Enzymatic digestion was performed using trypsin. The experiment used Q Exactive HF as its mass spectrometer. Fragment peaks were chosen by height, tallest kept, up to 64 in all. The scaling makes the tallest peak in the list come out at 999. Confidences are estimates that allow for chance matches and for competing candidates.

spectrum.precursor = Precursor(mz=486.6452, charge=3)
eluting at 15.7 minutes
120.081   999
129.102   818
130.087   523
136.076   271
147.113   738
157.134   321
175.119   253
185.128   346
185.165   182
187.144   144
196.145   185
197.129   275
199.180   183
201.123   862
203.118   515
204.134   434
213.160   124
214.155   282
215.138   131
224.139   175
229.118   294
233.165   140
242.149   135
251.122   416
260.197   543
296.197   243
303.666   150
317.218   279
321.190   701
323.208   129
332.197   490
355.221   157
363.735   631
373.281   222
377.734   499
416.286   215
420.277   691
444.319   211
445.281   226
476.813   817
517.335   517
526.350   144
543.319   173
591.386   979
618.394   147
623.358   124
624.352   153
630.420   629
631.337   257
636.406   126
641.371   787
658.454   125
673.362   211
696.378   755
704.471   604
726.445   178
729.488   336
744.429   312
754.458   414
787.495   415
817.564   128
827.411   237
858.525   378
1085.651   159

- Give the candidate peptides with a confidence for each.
  LRKQDIIFAILK
Posterior probability: 0.99

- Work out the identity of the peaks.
  immonium F (120.081); y1-H2O (129.102); y1-NH3 (130.087); y1 (147.113); y3^2 (187.144); y2 (260.197); y5^2 (296.197); b5^2 (321.190); IFA internal (332.197); y3 (373.281); b6^2 (377.734); y4 (444.319); IIFA internal (445.281); b4 (526.350); y5 (591.386); b5-H2O (623.358); b5-NH3 (624.352); b5 (641.371); y6 (704.471); b6 (754.458); b9 (1085.651)

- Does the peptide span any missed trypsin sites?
  Number missed: 2, directly after R2 and K3.

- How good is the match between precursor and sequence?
  By calculation the m/z is 486.6449, which means an error of +0.5 ppm.